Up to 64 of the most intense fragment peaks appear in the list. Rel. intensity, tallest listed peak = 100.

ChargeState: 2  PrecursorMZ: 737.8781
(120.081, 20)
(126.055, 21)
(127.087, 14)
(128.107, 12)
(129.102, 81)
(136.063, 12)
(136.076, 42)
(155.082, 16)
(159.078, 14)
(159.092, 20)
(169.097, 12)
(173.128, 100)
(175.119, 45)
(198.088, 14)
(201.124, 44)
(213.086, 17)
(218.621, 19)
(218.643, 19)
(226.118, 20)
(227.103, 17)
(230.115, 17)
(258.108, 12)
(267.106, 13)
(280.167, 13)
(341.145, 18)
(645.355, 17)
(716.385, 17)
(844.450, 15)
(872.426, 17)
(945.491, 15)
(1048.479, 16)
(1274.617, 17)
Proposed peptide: SIASNGTQAELVER
Match confidence: highly likely
Mods: none; Calculated mass: 1473.7423 Da; Mass error: -0.5 ppm; Bonds covered: 6 of 13; Observed mass: 1473.742 Da; Stretches of unproven order: S1-I2, A3-G6, E10-E13
Labelled peaks:
(120.081, 20) "?"
(126.055, 21) "?"
(127.087, 14) "?"
(128.107, 12) "?"
(129.102, 81) "?"
(136.063, 12) "?"
(136.076, 42) "?"
(155.082, 16) "?"
(159.078, 14) "?"
(159.092, 20) "?"
(169.097, 12) "?"
(173.128, 100) "a2"
(175.119, 45) "y1"
(198.088, 14) "?"
(201.124, 44) "b2"
(213.086, 17) "?"
(218.621, 19) "?"
(218.643, 19) "?"
(226.118, 20) "?"
(227.103, 17) "?"
(230.115, 17) "?"
(258.108, 12) "?"
(267.106, 13) "?"
(280.167, 13) "?"
(341.145, 18) "?"
(645.355, 17) "y5"
(716.385, 17) "y6"
(844.450, 15) "y7"
(872.426, 17) "?"
(945.491, 15) "y8"
(1048.479, 16) "?"
(1274.617, 17) "y12"

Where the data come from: Sample conditions: material: conidial surface peptides (trypsin shaving); medium: potato dextrose agar. Digested with trypsin. MS used: Q Exactive HF.